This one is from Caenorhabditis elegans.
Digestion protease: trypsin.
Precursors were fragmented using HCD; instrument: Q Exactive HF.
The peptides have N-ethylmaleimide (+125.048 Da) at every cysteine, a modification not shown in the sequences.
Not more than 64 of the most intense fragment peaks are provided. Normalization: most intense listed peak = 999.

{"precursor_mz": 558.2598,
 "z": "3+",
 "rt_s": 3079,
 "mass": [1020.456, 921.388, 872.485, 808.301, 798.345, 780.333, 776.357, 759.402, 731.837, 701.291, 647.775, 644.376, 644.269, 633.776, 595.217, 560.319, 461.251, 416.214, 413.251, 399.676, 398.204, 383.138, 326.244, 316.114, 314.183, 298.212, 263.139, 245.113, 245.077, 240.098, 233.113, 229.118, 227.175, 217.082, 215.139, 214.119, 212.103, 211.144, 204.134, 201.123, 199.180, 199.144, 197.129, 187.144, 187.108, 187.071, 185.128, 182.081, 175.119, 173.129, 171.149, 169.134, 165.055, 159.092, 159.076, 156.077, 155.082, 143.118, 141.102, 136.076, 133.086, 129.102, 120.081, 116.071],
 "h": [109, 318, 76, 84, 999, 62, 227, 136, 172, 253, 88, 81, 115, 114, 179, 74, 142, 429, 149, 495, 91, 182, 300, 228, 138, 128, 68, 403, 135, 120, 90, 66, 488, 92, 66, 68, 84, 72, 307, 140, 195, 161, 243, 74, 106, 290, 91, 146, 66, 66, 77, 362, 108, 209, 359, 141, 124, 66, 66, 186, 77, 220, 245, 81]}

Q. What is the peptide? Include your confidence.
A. DAEFK(+114.04)AVPGCPDGK
Posterior probability: 99%

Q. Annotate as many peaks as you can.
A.
| m/z | ion |
|---|---|
| 204.134 | y2 |
| 416.214 | y4 |
| 644.269 | y5 |
| 701.291 | y6 |
| 798.345 | y7 |
| 399.676 | y7²⁺ |
| 187.071 | b2 |
| 316.114 | b3 |
| 776.357 | b6 |
| 129.102 | y1-H2O |
| 187.108 | y2-NH3 |
| 398.204 | y4-H2O |
| 780.333 | y7-H2O |
| 159.076 | a2 |
| 383.138 | int(PGC) |
| 413.251 | int(K(+114.04)AV) |
| 461.251 | int(FK(+114.04)A) |
| 560.319 | int(FK(+114.04)AV) |
| 595.217 | int(PGCPD) |
| 120.081 | imm(F) |

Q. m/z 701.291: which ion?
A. That peak, m/z 701.291, is y6: the last 6 residues (GCPDGK), charge 1+.

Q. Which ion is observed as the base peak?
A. m/z 798.345 = y7; the last 7 residues (PGCPDGK), charge 1+.